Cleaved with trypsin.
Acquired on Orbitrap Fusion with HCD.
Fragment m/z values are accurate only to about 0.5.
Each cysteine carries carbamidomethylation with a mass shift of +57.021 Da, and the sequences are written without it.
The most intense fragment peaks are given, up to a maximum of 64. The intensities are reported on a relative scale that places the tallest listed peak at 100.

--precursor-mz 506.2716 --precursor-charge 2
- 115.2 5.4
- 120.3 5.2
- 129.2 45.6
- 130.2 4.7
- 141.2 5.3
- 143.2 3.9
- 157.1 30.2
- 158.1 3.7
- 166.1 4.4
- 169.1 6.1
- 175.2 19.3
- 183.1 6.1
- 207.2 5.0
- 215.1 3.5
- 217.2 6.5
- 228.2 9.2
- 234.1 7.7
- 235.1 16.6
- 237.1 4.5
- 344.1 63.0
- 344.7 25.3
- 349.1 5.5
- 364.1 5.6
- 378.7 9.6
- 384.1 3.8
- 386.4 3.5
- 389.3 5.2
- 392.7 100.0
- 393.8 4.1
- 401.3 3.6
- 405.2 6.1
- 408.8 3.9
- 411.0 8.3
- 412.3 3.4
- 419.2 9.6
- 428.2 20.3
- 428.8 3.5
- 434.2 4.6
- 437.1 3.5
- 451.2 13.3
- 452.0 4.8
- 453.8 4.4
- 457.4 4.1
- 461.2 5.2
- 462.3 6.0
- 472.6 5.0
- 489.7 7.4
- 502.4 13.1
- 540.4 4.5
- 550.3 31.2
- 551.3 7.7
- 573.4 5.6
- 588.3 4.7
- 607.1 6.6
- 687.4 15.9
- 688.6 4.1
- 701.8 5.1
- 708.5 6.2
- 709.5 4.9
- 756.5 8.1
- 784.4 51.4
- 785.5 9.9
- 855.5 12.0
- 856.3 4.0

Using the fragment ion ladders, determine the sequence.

The neutral mass of the precursor (m/z 506.2716, 2+) is 1010.529 Da.

Series: y; read from: C-terminus; start: water plus a proton (19.018):
y1 175.2: +156.2 = R
y3 451.2: +276.0 = tentatively E + F, or E + M(+15.99), or L/I + Y, order unknown
y4 550.3: +99.1 = V
y5 687.4: +137.1 = H
y6 784.4: +97.0 = P
y7 855.5: +71.1 = A
Remainder from the last y ion to MH+: 156.0 = tentatively R, or G + V, order unknown

b-ion series, N-terminus onward, starting at 1.007 (a proton):
b? 157.1: +156.1 = tentatively R, or G + V, order unknown
b? 228.2: +71.1 = A
b? 462.3: +234.1 = tentatively A + Y, or F + S, or H + P, or M(+15.99) + S, order unknown
b? 708.5: +246.2 = tentatively D + M, or F + V, or M(+15.99) + V, order unknown
Mass difference, last b ion to MH+ minus H2O: 285.0 = tentatively E + R, or V + W, order unknown

Between the cleavages of b 708.5 and y 451.2, by the precursor mass: 147.2 = F
Between the cleavages of b 708.5 and y 175.2, by the precursor mass: 128.8 = E

From these steps alone: [gap 156.1]APHVFER.

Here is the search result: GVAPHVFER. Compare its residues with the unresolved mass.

Gap 156.1 -> GV (156.090)
The peptide's calculated mass is 1010.530 Da.

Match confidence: 0.99
Interpreted peaks:
- 392.7: y6++
- 344.1: y5++
- 784.4: y6
- 129.2: a2
- 550.3: y4
- 157.1: b2
- 428.2: y7++
- 175.2: y1
- 687.4: y5
- 451.2: y3
- 855.5: y7
- 785.5: y6 isotope
- 419.2: b8++ or y7-H2O++
- 228.2: b3
- 551.3: y4 isotope
- 708.5: b7
- 462.3: b5
- 452.0: y3 isotope
- 688.6: y5 isotope
- 856.3: y7 isotope